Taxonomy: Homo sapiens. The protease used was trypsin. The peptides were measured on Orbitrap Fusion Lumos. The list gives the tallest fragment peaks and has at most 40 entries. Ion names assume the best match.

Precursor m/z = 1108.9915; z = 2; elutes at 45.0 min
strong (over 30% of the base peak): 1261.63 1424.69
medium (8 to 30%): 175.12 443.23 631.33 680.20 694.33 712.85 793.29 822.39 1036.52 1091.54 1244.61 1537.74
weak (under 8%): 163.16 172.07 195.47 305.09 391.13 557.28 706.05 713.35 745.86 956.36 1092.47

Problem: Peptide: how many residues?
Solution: 19 residues.

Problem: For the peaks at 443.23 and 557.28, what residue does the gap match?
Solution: Peak-to-peak difference 114.05; matches asparagine (N), residue mass 114.04.

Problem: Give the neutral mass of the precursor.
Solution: The m/z less the proton mass (1.00728), all multiplied by 2, is 2215.968 Da.

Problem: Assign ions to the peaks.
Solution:
175.12,y1
443.23,y4
557.28,y5
694.33,y6
822.39,y7
1036.52,y9
1261.63,y11
631.33,y11²⁺
1424.69,y12
712.85,y12²⁺
391.13,b4
680.20,b6
793.29,b7
956.36,b8
1244.61,y11-NH3
172.07,int. NG
305.09,int. GSC[Carbamidomethyl]

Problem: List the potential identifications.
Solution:
- DMGSC[Carbamidomethyl]EIYPQTIQHNPNGR - 99%

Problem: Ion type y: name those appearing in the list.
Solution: y1, y4, y5, y6, y7, y9, y11 and y12.